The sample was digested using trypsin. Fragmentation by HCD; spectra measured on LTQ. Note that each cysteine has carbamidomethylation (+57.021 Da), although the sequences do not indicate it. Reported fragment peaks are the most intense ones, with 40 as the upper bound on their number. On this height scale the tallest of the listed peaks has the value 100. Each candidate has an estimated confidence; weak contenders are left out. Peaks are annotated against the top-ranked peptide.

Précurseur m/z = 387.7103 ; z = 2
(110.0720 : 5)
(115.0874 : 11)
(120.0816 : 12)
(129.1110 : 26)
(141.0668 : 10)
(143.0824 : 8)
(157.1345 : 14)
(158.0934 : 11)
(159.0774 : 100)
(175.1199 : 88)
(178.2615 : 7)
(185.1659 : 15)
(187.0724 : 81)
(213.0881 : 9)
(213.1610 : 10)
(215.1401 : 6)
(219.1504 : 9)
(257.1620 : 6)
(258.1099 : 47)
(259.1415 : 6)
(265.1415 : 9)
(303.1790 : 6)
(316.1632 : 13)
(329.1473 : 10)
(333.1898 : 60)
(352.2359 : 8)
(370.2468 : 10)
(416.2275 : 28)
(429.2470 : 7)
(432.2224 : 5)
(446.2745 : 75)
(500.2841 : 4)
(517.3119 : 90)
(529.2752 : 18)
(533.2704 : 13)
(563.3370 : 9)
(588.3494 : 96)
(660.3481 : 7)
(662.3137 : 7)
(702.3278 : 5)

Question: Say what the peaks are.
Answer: 175.1199 is y(1); 333.1898 is y(3); 446.2745 is y(4); 517.3119 is y(5); 588.3494 is y(6); 187.0724 is b(2); 258.1099 is b(3); 329.1473 is b(4); 158.0934 is y(1)-NH3; 259.1415 is y(2)-NH3; 316.1632 is y(3)-NH3; 429.2470 is y(4)-NH3; 500.2841 is y(5)-NH3; 159.0774 is a(2); 115.0874 is internal AA-CO; 143.0824 is internal AA

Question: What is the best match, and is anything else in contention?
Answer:
- DAAALGTR	0.99

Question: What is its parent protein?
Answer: Porphobilinogen deaminase (hemC, Q2K3D6), residues 284 to 291.

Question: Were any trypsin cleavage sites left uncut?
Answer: Count: 0.

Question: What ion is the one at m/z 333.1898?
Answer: The peak at m/z 333.1898 is assigned to y(3), which represents the last 3 residues (GTR), charge 1+.

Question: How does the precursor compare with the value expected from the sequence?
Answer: Error +3.7 ppm vs. calculated m/z 387.7089.